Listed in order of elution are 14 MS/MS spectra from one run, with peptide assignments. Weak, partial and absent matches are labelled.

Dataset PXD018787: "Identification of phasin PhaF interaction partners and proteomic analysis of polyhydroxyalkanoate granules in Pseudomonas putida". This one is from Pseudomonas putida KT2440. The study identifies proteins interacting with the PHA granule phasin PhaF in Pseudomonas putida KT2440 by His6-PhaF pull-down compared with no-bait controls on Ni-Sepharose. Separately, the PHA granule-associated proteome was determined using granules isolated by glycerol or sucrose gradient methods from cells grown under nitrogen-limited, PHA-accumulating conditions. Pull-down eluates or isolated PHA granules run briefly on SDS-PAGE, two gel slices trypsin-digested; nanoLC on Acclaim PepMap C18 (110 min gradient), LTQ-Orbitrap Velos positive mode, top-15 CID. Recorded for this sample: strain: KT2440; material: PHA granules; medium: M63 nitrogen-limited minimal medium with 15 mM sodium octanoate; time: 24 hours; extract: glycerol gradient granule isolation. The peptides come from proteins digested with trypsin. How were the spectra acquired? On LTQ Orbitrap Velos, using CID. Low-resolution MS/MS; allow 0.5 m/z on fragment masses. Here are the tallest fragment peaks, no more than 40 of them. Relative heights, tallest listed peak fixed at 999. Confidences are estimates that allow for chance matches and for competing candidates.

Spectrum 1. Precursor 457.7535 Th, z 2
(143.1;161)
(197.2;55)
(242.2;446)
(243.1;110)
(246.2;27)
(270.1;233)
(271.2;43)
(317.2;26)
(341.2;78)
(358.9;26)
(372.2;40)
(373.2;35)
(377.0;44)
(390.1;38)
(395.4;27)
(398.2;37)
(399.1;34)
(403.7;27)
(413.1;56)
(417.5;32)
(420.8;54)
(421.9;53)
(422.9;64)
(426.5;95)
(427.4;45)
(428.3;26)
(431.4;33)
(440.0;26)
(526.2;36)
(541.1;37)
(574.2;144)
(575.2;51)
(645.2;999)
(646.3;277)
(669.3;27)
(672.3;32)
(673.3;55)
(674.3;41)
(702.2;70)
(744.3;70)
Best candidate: unknown
Measured neutral mass: 913.492 Da

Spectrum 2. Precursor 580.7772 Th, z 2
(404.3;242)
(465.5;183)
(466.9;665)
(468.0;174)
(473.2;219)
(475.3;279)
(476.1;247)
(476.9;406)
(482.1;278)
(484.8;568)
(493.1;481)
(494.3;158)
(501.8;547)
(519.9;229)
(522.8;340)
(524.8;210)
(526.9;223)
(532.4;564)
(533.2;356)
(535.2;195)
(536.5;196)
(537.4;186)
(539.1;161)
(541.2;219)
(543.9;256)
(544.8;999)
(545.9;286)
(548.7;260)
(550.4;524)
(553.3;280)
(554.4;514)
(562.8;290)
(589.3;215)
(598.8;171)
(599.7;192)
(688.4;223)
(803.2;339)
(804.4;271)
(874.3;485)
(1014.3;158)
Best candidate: SAQADVNAAE(+57.02)K - 0.70 / anything else - 0.30
Measured neutral mass: 1159.540 Da
Labelled peaks: y9²⁺ = 501.8; y8 = 874.3; y7 = 803.2; y4 = 475.3; y3 = 404.3; y6 = 688.4; b5 = 473.2; y5 = 589.3

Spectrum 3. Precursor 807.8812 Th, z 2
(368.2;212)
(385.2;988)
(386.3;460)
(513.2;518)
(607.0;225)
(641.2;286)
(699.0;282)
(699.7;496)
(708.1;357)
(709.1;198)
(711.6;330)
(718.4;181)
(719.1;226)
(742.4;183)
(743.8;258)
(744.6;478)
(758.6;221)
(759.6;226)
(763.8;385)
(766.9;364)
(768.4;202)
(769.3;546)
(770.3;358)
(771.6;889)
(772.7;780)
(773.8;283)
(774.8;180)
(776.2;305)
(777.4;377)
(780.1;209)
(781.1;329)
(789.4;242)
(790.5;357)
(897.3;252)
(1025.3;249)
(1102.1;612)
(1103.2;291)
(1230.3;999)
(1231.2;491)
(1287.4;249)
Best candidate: (+57.02)-AAQDM(+15.99)QQQQQPLR - 0.70 / anything else - 0.30
Measured neutral mass: 1613.748 Da
Labelled peaks: b10 = 1230.3; y3 or y6²⁺ = 385.2; b9 = 1102.1; y6 = 769.3; y4 = 513.2; b10 isotope = 1231.2; b9 isotope = 1103.2; y5 = 641.2; y12²⁺ = 743.8; y7 = 897.3; y8 = 1025.3; y10 = 1287.4; y3-NH3 = 368.2; b6 = 718.4

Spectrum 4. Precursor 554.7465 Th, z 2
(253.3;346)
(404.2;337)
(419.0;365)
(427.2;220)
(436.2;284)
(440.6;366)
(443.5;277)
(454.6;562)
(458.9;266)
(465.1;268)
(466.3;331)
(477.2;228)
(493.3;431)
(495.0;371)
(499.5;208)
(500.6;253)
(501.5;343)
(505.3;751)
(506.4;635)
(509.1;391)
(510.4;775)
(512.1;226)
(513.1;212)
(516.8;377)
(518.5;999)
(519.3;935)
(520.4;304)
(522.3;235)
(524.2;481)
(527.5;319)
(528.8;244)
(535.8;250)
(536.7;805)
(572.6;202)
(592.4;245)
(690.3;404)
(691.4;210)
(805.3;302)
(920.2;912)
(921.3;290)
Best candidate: STDN(+0.98)GQTWAK - 0.98
Matched intensity: 22%; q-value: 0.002; Measured neutral mass: 1107.478 Da; Order taken from the database: S1-T2, G5-Q6, W8-K10
Labelled peaks: y8 = 920.2; y4 = 505.3; y6 = 690.3; b4 = 419.0; y3 = 404.2; y7 = 805.3; y8 isotope = 921.3; y6 isotope = 691.4

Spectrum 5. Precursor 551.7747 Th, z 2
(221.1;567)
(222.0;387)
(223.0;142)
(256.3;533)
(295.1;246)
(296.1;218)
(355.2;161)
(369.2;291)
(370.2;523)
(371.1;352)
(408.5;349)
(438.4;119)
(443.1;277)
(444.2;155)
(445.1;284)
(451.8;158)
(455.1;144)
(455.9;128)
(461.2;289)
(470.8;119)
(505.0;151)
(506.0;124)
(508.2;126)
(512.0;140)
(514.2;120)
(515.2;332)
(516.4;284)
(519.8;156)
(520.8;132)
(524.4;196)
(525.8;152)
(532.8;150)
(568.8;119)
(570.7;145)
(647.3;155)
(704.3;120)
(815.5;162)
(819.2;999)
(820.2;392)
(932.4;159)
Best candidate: (+57.02)-LLDNETNAR - 0.40 / anything else - 0.60
Measured neutral mass: 1101.535 Da
Labelled peaks: y7 = 819.2; a2 = 256.3; y7 isotope = 820.2; y4 = 461.2; y4-H2O = 443.1; y8 = 932.4; y6 = 704.3

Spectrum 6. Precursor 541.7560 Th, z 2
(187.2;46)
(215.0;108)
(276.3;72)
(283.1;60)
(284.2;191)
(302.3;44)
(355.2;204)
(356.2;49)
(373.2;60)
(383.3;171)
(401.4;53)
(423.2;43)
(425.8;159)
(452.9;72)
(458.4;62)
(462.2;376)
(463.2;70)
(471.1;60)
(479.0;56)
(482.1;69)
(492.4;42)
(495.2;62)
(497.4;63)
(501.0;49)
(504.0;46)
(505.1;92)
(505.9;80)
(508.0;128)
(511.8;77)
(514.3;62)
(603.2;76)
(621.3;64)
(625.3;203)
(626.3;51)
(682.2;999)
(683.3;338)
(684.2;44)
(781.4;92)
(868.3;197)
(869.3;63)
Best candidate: VDSVGYGETR - 0.99
Matched intensity: 72%; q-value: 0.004; Measured neutral mass: 1081.497 Da; Order taken from the database: G7-E8, T9-R10
Labelled peaks: y6 = 682.2; y4 = 462.2; y6 isotope = 683.3; y5 = 625.3; y8 = 868.3; b3-H2O = 284.2; b4-H2O = 383.3; y8-H2O²⁺ = 425.8; b2 = 215.0; y7 = 781.4; b6-H2O = 603.2; y2 = 276.3; y4 isotope = 463.2; b6 = 621.3; y8 isotope = 869.3; b5 = 458.4; a4 = 373.2; y5 isotope = 626.3; a2 = 187.2; b3 = 302.3; y9²⁺ = 492.4

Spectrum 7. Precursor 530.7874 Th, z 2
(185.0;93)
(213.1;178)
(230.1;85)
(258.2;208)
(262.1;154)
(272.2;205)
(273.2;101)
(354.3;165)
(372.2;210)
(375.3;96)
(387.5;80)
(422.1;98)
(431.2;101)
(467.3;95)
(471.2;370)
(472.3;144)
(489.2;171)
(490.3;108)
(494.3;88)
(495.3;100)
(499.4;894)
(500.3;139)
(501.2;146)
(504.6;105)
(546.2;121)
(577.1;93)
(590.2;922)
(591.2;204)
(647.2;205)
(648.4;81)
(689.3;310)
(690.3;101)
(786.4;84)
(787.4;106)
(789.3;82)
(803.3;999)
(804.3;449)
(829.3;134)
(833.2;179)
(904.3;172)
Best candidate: (+57.02)-VTNVTNLSR - 0.85 / anything else - 0.15
Matched intensity: 56%; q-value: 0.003; Measured neutral mass: 1059.560 Da; Order taken from the database: S8-R9
Labelled peaks: y7 = 803.3; y5 = 590.2; y7 isotope = 804.3; b4 = 471.2; y6 = 689.3; b3 = 372.2; b2 = 258.2; y5 isotope = 591.2; y8 = 904.3; y4 = 489.2; y2 = 262.1; b4 isotope = 472.3; y6 isotope = 690.3; y3 = 375.3; a2 = 230.1; y7-NH3 = 786.4

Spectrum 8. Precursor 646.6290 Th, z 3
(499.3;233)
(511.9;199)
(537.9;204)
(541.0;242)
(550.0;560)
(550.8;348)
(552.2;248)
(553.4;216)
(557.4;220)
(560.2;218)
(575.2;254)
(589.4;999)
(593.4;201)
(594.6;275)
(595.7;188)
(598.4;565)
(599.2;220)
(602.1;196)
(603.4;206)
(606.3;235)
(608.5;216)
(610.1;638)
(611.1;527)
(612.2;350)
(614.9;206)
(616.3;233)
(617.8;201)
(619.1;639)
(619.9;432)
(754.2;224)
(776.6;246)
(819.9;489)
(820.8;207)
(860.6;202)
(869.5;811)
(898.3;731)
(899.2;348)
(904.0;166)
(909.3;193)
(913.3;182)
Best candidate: LSVSGH(+57.02)TDSVGSDSYNQK - 0.30 / LSVSGHTD(+57.02)SVGSDSYNQK - 0.10 / anything else - 0.60
Localization is not certain.
Measured neutral mass: 1936.865 Da
Labelled peaks (first sequence): y16²⁺ = 869.5; y8 = 898.3; y15²⁺ = 819.9; y8 isotope = 899.2; y4 = 552.2; y14²⁺ = 776.6; y9²⁺ = 499.3; y6 = 754.2

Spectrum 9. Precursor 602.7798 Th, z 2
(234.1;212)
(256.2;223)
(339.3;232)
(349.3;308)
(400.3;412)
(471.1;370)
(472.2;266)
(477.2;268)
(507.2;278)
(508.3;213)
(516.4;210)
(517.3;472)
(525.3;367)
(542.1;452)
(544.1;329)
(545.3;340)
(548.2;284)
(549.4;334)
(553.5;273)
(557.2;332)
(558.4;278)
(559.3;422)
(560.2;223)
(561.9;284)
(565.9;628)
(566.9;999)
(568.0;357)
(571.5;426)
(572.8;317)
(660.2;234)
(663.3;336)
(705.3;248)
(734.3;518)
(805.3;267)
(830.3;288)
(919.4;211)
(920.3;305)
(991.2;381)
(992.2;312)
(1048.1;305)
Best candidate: (+57.02)-VGADAAWQDSK - 0.70 / anything else - 0.30
Measured neutral mass: 1203.545 Da
Labelled peaks: y6 = 734.3; b6 = 542.1; b4 = 400.3; y9 = 991.2; b5 = 471.1; y5 = 663.3; y3 = 349.3; y10 = 1048.1; y8 = 920.3; y4 = 477.2; y7 = 805.3; y2 = 234.1

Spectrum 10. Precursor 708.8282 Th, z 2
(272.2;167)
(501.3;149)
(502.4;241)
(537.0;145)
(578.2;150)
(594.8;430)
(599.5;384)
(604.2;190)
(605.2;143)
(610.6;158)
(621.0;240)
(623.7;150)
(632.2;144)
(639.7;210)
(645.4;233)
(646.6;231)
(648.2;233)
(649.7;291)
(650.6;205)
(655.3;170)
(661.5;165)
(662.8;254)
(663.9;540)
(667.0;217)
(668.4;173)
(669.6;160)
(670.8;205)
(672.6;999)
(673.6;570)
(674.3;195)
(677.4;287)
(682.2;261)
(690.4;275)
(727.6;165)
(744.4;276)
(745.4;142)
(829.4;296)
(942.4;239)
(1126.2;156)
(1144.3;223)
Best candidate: unassigned
Measured neutral mass: 1415.642 Da

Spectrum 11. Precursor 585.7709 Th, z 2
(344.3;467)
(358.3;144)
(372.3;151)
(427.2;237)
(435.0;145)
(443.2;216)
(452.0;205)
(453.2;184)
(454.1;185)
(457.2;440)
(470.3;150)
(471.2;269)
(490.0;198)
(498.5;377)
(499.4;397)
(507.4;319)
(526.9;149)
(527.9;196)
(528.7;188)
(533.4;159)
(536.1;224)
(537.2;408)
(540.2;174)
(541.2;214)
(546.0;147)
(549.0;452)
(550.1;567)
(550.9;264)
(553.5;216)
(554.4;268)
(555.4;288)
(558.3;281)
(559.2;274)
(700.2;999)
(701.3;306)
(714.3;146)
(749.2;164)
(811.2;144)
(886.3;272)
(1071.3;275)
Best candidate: VGQE(+57.02)GADYFK - 0.75 / anything else - 0.25
Measured neutral mass: 1169.527 Da
Labelled peaks: y6 = 700.2; y3 = 457.2; y6 isotope = 701.3; y9 = 1071.3; y7 = 886.3; b4 = 471.2; y9²⁺ = 536.1; a4 = 443.2; b4-NH3 = 454.1; b7 = 714.3

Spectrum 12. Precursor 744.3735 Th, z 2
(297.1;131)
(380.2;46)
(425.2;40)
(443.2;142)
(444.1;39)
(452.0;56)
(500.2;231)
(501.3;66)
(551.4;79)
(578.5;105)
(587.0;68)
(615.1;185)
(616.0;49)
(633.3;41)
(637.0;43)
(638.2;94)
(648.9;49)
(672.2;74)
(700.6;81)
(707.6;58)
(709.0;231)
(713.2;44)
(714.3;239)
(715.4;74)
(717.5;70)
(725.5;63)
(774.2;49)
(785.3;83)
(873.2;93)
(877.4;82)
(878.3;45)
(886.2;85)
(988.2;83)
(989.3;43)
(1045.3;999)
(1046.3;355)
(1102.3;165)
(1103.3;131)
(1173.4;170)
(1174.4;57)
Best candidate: (+57.02)-ASVQPAYVDPEVR - 0.50 / anything else - 0.50
Measured neutral mass: 1486.732 Da
Labelled peaks: y9 = 1045.3; y9 isotope = 1046.3; y6 = 714.3; y4 = 500.2; y5 = 615.1; y10 = 1173.4; b4 = 443.2; b3-H2O = 297.1; b8 = 873.2; b9 = 988.2; y7 = 877.4; y6 isotope = 715.4; y4 isotope = 501.3; y10 isotope = 1174.4; b7 = 774.2; y5 isotope = 616.0; y7 isotope = 878.3; y11²⁺ = 637.0; b9 isotope = 989.3; b4 isotope = 444.1

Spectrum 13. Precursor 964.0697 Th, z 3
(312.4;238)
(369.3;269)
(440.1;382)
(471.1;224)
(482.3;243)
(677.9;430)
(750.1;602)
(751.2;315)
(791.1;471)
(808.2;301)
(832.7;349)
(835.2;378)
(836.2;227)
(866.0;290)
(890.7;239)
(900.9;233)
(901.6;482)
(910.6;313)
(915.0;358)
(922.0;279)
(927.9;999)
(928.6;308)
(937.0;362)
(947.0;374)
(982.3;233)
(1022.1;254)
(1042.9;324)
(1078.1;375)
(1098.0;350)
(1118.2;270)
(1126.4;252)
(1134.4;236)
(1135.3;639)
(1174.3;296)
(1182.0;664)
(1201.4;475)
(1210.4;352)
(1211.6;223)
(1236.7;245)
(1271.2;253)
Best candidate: QAEAAPAPVAEVC(+57.02)SD(+57.02)SDNDGVC(+57.02)DNVDK - 0.10 / QAEAAPAPVAEVC(+57.02)SDSD(+57.02)NDGVC(+57.02)DNVDK - 0.10 / QAE(+57.02)AAPAPVAEVC(+57.02)SDSDNDGVC(+57.02)DNVDK - 0.05 / anything else - 0.75
Localization is not certain.
Measured neutral mass: 2889.187 Da
Labelled peaks (first sequence): y10 = 1135.3; y6 = 750.1; b9 = 835.2; y19²⁺ = 1078.1; y22²⁺ = 1210.4; y6 isotope = 751.2; y16²⁺ = 928.6; y10-NH3 = 1118.2; y20²⁺ = 1126.4; b12 = 1134.4; b9 isotope = 836.2; b5 = 471.1

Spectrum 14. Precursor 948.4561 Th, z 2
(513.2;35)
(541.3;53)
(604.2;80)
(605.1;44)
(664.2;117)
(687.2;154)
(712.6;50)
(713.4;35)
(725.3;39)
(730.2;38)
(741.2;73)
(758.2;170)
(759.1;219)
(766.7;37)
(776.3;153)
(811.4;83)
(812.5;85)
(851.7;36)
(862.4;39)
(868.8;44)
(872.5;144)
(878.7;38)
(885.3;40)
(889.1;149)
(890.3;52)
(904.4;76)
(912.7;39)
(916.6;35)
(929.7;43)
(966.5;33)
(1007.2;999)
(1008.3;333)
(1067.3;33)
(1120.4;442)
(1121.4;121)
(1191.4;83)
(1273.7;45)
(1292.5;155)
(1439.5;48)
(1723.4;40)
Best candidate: (+57.02)-VGDQFTALPVFATDDSR - 0.25 / VGD(+57.02)QFTALPVFATDDSR - 0.10 / anything else - 0.65
Localization is not certain.
Measured neutral mass: 1894.898 Da
Labelled peaks (first sequence): y9 = 1007.2; y10 = 1120.4; y9 isotope = 1008.3; b7-NH3 = 759.1; b7-H2O = 758.2; y12 = 1292.5; b6-H2O = 687.2; b7 = 776.3; b8 = 889.1; y10 isotope = 1121.4; y6 = 664.2; y7 = 811.4; y11 = 1191.4; b5 = 604.2; b8 isotope = 890.3; y13 = 1439.5; b10-H2O = 1067.3